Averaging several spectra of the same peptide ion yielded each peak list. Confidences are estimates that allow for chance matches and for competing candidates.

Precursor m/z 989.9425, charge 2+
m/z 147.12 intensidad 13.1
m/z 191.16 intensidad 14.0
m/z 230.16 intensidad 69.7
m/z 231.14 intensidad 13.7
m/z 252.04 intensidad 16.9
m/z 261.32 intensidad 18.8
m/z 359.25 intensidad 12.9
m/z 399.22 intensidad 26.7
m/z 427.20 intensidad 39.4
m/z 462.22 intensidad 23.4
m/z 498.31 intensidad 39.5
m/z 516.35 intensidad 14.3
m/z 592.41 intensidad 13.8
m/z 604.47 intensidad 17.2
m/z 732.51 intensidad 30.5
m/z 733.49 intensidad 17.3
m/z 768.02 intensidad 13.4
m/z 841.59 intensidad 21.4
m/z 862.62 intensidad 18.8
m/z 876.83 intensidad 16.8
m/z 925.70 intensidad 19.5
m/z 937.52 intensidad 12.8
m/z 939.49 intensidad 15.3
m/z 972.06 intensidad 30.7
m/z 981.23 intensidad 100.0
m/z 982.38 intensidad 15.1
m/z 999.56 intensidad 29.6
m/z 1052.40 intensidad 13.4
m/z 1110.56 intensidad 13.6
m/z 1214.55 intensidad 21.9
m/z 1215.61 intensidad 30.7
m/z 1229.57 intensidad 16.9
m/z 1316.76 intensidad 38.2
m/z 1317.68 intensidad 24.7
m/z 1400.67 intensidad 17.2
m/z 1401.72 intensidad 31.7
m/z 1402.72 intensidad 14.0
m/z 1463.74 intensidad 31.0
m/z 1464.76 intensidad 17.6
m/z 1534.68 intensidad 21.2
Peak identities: 147.12 = y1 +K | 261.32 = y3 +GG | 462.22 = y5 +SN | 604.47 = y7 +AA | 862.62 = y9 +EE | 999.56 = y10 +H | 1229.57 = y12 +TE | 1316.76 = y13 +S | 1463.74 = y14 +F | 1534.68 = y15 +A | 768.02 = y15(2+) | 841.59 = y16(2+) +F | 925.70 = y18(2+) +PA | 516.35 = b5 | 1110.56 = y11-18 | 427.20 = b4-18 | 498.31 = b5-18 | 732.51 = y14(2+) or b7-18 | 981.23 = parent-18(2+) | 1317.68 = y13+i | 1464.76 = y14+i
Candidates, best first:
  EPAFAFSTEHEEAASNGGK: confident
PTMs: none; Chemical formula: C85H123N23O32; Bonds covered: 12 of 18; Order not shown by the fragments: P2-A3, T8-E9, S15-N16

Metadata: Sample origin: Zea mays. Acquired with HCD fragmentation. Fragments were measured at unit resolution, so match them within 0.5 m/z.